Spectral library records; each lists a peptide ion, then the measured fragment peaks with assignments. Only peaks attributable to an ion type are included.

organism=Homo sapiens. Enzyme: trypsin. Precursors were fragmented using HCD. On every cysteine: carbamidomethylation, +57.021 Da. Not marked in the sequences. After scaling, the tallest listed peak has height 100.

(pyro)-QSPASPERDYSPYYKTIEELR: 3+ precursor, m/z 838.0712
175.117 12 y1
233.126 12 int(PY-28)
238.117 2 int(SPA-18)
256.127 7 int(SPA)
261.121 9 int(PY)
278.111 4 b3-18
288.201 34 y2
292.163 13 int(YK)
296.121 13 b3
367.158 9 b4
417.242 10 y3
424.182 2 int(PYY)
426.195 6 a5
444.757 6 y7^2+
454.189 9 b5
526.289 5 y8^2+
546.284 15 y4
552.279 5 int(PYYK)
592.249 5 b11-18^2+
601.251 2 b11^2+
656.345 20 y10^2+
659.367 27 y5
742.401 5 y6-18
748.314 8 int(PERDYS)
760.413 100 y6
772.046 2 y19^3+
772.386 5 y12-18^2+
781.394 4 y12^2+
832.066 8 precursor-18^3+
888.507 45 y7
916.947 2 y14^2+
918.414 5 b16-18^2+
927.415 5 b16^2+
927.909 7 b16^2+ isotope
951.408 20 b9
1021.491 4 y16-17^2+
1030.002 19 y16^2+
1051.568 41 y8
1073.521 11 y17^2+
1086.471 4 a10
1114.473 13 b10
1173.506 14 a11
1183.496 20 b11-18
1201.501 61 b11
1214.626 12 y9
1311.683 14 y10
1433.622 15 a13
1461.620 31 b13
1596.686 12 a14
1624.677 16 b14
Confidence: very strong, 99%

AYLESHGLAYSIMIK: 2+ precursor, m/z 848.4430
110.072 26 imm. H
129.103 62 y1-18
130.086 44 y1-17
136.076 76 imm. Y
147.113 65 y1
171.113 10 int(GL)
201.124 19 int(SI)
207.113 76 a2
215.139 11 int(LE-28)
225.099 9 int(SH)
235.108 100 b2
242.186 9 y2-18
243.134 31 int(LE)
260.197 64 y2
348.192 41 b3
391.238 60 y3
477.231 9 b4
504.323 9 y4
566.814 33 y10^2+
587.784 24 b11-18^2+
588.282 30 b11-18^2+ isotope
591.355 29 y5
596.787 22 b11^2+
610.330 20 y11^2+
610.833 23 y11^2+ isotope
673.332 36 a6
674.853 32 y12^2+
683.310 24 b6-18
701.328 26 b6
731.389 26 y13^2+
754.411 23 y6
758.346 33 b7
825.454 22 y7
839.941 19 precursor-17^2+
871.435 45 b8
942.468 46 b9
995.558 90 y9
1105.532 38 b10
1132.616 49 y10
1174.562 55 b11-18
1192.569 55 b11
1219.663 49 y11
1277.662 8 a12
1287.640 30 b12-18
1288.639 37 b12-18 isotope
1305.649 36 b12
1348.703 27 y12
1436.703 55 b13
1549.764 9 b14
1550.763 17 b14 isotope
Confidence: very strong, 99%

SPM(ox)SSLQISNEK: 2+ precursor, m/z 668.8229
129.102 26 y1-18
130.086 6 y1-17
147.112 31 y1
157.097 40 a2
185.092 29 b2
245.094 7 int(PM(ox))
276.155 8 y2
332.129 7 b3
390.197 9 y3
477.229 67 y4
488.179 7 b5-18
590.312 45 y5
593.304 20 y11-64^2+
616.305 7 y11-18^2+
625.307 100 y11^2+
636.826 23 precursor-64^2+
659.821 10 precursor-18^2+
660.313 29 precursor-17^2+
701.349 16 y6-17
718.371 35 y6
831.455 38 y7
918.485 41 y8
988.490 8 y9-17
1005.518 64 y9
1088.552 24 y10-64
1152.551 31 y10
Confidence: very strong, 99%